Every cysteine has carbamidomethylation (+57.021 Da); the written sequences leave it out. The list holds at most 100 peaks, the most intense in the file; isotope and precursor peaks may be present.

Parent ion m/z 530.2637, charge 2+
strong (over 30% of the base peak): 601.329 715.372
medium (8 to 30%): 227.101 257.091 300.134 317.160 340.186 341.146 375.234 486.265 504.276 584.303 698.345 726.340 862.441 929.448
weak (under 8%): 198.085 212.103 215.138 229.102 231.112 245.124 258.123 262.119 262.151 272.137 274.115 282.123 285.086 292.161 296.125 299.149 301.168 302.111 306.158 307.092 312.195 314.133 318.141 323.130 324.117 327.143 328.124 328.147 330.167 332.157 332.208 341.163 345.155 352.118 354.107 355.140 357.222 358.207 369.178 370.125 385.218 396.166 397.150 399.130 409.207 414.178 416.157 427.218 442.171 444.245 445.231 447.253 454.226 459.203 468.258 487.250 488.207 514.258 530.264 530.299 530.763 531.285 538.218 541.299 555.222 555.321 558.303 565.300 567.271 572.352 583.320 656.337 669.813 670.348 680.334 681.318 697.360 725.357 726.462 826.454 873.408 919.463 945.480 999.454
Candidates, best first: {"[+26.0157]-NGFNPEISR": 0.90}
Calculated mass: 1058.5145 Da; Precursor mass error: -1.6 ppm; Share of listed intensity explained: 66%; Bonds covered: 7 of 8; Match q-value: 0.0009; Observed mass: 1058.513 Da; Order taken from the database: S8-R9
Identified fragments:
mz,ion
198.09,b2
212.10,internal NP
227.10,internal PE
245.12,y2-NH3
262.12,internal FN
262.15,y2
292.16,y5-H2O^2
301.17,y5^2
317.16,a3
327.14,b3-H2O
330.17,internal EIS
340.19,internal PEI
341.15,internal NPE
345.16,b3
357.22,y3-H2O
358.21,y3-NH3
375.23,y3
427.22,internal PEIS
442.17,b4-NH3
454.23,internal NPEI
486.27,y4-H2O
487.25,y4-NH3
504.28,y4
530.26,parent^2
530.76,parent^2 13C
583.32,y5-H2O
584.30,y5-NH3
601.33,y5
697.36,y6-H2O
698.35,y6-NH3
715.37,y6
862.44,y7
919.46,y8

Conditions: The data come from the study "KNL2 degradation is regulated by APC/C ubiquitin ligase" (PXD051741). Material from Arabidopsis thaliana was analysed. Recorded for this sample: extract: IgG bead affinity purification, in-gel tryptic digest. Proteolysis: trypsin. MS instrument: maXis.